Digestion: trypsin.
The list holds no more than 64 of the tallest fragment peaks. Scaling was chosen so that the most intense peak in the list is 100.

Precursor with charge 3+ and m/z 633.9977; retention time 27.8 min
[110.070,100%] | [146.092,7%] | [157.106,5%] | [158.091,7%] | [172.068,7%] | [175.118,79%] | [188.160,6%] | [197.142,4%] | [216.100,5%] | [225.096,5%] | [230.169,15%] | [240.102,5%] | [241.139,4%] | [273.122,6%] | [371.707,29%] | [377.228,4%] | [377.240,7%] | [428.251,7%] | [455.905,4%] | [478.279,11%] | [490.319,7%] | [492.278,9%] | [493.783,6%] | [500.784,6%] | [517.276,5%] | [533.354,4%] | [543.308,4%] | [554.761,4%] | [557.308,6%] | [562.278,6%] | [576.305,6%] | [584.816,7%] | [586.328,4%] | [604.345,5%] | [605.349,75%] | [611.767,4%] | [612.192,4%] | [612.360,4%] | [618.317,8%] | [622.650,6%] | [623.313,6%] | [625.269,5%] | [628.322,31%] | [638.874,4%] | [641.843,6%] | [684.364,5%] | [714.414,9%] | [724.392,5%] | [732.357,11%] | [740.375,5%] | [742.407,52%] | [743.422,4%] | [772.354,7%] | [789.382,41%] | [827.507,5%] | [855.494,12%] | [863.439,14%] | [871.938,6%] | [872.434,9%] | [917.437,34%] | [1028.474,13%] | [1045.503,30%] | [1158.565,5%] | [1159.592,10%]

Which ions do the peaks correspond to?
175.118 is y1; 517.276 is y4; 618.317 is y5; 732.357 is y6; 789.382 is y7; 917.437 is y8; 1045.503 is y9; 1158.565 is y10; 377.240 is b1; 490.319 is b2; 605.349 is b3; 742.407 is b4; 371.707 is b4++; 855.494 is b5; 428.251 is b5++; 492.278 is b6++; 584.816 is b8++; 641.843 is b9++; 863.439 is b13++; 157.106 is y1-H2O; 158.091 is y1-NH3; 273.122 is y2-NH3; 772.354 is y7-NH3; 1028.474 is y9-NH3; 724.392 is b4-H2O; 576.305 is b8-NH3++; 740.375 is b11-H2O++; 714.414 is a4; 628.322 is precursor-NH3+++; 110.070 is H immonium; 230.169 is whole tag

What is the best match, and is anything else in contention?
1) [TMT6plex]-FIDHLQQGNTNLDR	99%

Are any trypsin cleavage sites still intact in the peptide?
None.

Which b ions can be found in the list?
b1, b2, b3, b4, b5, b6, b8, b9 and b13.